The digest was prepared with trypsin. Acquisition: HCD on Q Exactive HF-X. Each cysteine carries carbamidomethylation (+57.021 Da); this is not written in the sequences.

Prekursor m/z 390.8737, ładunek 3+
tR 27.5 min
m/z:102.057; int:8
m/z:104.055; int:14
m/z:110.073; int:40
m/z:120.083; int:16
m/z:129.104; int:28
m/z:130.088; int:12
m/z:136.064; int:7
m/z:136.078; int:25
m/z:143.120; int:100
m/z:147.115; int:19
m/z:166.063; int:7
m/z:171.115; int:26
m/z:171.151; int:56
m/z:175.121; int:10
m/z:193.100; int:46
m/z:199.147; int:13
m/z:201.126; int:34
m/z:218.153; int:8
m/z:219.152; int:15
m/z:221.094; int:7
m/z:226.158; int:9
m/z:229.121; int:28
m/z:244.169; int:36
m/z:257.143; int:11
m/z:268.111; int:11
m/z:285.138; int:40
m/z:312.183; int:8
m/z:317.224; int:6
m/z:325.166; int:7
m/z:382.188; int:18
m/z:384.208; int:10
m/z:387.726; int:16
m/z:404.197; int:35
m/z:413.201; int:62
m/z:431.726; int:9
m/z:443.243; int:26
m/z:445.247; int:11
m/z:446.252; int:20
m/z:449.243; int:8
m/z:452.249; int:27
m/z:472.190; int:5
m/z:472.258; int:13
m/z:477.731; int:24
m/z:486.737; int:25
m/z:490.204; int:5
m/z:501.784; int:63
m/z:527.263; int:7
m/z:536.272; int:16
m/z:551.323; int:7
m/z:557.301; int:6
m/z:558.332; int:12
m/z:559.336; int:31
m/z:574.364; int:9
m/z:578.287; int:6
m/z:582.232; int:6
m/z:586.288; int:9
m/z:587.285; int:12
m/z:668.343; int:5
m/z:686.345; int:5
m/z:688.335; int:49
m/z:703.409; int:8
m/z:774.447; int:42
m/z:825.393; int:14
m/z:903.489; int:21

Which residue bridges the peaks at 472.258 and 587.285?
That is a gap of 115.027, so it matches aspartate (D) (residue mass 115.027).

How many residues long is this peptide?
Its length is 10 residues.

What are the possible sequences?
VVFHTDNNPK
How sure: near certain
Next best: -

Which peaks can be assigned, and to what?
147.115 is y1, 244.169 is y2, 472.258 is y4, 587.285 is y5, 688.335 is y6, 825.393 is y7, 413.201 is y7(2+), 486.737 is y8(2+), 536.272 is y9(2+), 199.147 is b2, 129.104 is y1-H2O, 130.088 is y1-NH3, 226.158 is y2-H2O, 285.138 is y5-H2O(2+), 404.197 is y7-H2O(2+), 477.731 is y8-H2O(2+), 527.263 is y9-H2O(2+), 171.151 is a2, 384.208 is int. VFH, 110.073 is immonium H, 120.083 is immonium F

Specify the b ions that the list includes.
b2.

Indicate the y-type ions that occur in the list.
y1, y2, y4, y5, y6, y7, y8 and y9.

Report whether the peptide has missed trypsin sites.
Zero missed sites.

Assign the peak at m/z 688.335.
That peak, m/z 688.335, is y6: the last 6 residues (TDNNPK), charge 1+.